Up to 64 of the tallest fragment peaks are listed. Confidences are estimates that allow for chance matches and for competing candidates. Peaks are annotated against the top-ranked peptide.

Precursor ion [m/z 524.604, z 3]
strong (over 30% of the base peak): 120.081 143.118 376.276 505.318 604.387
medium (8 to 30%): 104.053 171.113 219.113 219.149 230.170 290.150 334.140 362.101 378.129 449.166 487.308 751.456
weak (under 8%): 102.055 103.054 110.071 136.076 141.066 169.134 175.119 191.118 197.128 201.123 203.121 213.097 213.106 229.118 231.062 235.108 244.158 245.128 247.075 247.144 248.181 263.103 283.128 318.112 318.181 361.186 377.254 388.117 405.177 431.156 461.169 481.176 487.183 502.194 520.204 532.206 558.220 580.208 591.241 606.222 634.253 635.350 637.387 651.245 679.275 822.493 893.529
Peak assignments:
120.08 → immonium F
505.32 → y2+
376.28 → y1+
143.12 → a2+
604.39 → y3+
230.17 → cleaved tag
362.10 → internal MDD
751.46 → y4+
487.31 → y2-H2O+
104.05 → immonium M
171.11 → b2+
334.14 → internal DFA
449.17 → internal DDFA
219.11 → internal FA
378.13 → internal DDF
219.15 → internal FV-CO
290.15 → internal FAA
263.10 → internal DF
822.49 → y5+
191.12 → internal FA-CO
235.11 → internal DF-CO
247.08 → internal MD
405.18 → internal DFAA
244.16 → y2-H2O++
201.12 → internal VE-CO
102.06 → immonium E
231.06 → internal DD
229.12 → internal VE
893.53 → y6+
679.28 → b6+
461.17 → internal VMDD
532.21 → b5+
247.14 → internal FV
318.18 → internal AFV
Sequences that fit:
* AVMDDFAAFVEK[+229.1629] (prob. 99%)
PTMs: a TMT 6/10/11-plex tag on K12; Theoretical neutral mass: 1570.7904 Da; Share of listed intensity explained: 85%; Source protein: Albumin (ALB, P02768); Protein positions: 570-581; Taxon: Homo sapiens; Observed mass: 1570.790 Da; Order not shown by the fragments: A1-V2, M3-D5

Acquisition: organism=Homo sapiens. Sample details: material: esophageal biopsy; multiplexed: Barrett's esophagus, paired adjacent normal and non-Barrett's control biopsies. Cleavage enzyme: trypsin. MS/MS acquired on Q Exactive HF-X. Fragments with a clear isotope pattern were recalculated as singly charged ions.